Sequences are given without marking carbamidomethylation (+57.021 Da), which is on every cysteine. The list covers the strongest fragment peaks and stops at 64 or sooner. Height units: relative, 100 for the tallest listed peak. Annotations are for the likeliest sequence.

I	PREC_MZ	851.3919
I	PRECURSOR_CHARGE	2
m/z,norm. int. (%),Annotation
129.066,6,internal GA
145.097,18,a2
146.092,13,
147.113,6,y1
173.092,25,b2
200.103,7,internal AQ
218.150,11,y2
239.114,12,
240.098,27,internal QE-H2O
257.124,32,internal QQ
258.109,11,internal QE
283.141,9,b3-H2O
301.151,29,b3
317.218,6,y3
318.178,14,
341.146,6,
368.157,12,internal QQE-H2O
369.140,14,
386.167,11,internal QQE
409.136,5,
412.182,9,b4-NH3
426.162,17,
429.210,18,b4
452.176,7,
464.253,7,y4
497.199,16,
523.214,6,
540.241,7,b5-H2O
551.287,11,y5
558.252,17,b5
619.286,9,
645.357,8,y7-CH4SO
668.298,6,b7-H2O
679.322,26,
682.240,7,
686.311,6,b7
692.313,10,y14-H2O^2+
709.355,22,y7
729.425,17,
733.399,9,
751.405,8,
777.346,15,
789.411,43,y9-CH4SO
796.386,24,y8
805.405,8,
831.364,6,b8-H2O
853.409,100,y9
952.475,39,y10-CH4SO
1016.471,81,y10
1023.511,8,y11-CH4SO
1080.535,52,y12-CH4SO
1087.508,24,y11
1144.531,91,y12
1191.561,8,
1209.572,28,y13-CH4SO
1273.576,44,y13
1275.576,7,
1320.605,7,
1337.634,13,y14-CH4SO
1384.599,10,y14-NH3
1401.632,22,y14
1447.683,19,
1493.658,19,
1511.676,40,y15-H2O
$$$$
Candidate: TAQQEGAYGSGTSM[Oxidation]VAK
ID confidence: 99%
Chemical formula: C69H112N20O28S | Precursor error: +1.0 ppm | Bonds covered: 14 of 16 | Taxon: Candidatus Nitrosocaldus | Neutral mass: 1700.769 Da | Order not shown by the fragments: T1-A2, G11-T12

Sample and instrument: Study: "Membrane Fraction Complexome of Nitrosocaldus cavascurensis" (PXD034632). The sample derives from Candidatus Nitrosocaldus cavascurensis. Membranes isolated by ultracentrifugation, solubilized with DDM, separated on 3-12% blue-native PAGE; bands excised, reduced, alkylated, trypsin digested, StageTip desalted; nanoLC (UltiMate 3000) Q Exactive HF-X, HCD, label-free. The sample: material: cell membrane fraction; medium: freshwater medium with 1 mM ammonium chloride and 1 mM pyruvate; setting: bioreactor batch culture at 68 °C, pH 7.0; extract: n-dodecyl-beta-D-maltoside solubilized membrane proteins, blue-native PAGE gel bands. Protease used: trypsin. Peaks come from MaxQuant's processed lists, in which most multiply charged fragments are given as 1+.